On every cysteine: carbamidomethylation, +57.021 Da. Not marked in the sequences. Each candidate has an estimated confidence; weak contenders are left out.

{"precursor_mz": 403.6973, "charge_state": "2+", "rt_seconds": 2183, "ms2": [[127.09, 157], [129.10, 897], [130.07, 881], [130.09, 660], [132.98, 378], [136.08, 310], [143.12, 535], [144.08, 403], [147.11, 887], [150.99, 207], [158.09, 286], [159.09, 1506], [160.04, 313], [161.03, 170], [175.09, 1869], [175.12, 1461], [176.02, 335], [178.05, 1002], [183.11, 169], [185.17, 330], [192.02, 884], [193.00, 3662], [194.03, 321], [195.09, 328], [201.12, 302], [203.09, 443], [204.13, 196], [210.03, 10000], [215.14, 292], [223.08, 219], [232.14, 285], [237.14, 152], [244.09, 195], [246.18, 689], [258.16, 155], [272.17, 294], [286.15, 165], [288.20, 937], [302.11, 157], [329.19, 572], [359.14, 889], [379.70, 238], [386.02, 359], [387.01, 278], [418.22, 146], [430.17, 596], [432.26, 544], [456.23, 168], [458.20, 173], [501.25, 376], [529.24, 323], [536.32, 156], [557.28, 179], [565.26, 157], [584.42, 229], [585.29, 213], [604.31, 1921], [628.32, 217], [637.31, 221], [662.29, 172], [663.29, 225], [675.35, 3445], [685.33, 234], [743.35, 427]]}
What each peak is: y1 at 147.11; y2 at 246.18; y3 at 432.26; y5 at 604.31; y6 at 675.35; b2 at 203.09; y1-H2O at 129.10; y1-NH3 at 130.09; a2 at 175.09; AGD internal at 244.09; GDW internal at 359.14; AGDW internal at 430.17; GDWV internal at 458.20; Imm-W at 159.09
Plausible peptides: {"MAGDWVK": 0.95}
PTMs: none; Calculated mass: 805.3793 Da; Error: +1.0 ppm; Share of listed intensity explained: 33%; Protein match: Amine oxidase domain-containing protein (CHLRE_13g587500v5, A0A2K3D0T7); Neutral mass: 805.380 Da; Termini: one end was not made by the enzyme

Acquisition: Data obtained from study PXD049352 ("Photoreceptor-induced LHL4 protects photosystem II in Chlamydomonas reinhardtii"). The sample is from Chlamydomonas reinhardtii. Enzyme: trypsin. For these measurements the instrument was Orbitrap Exploris 480.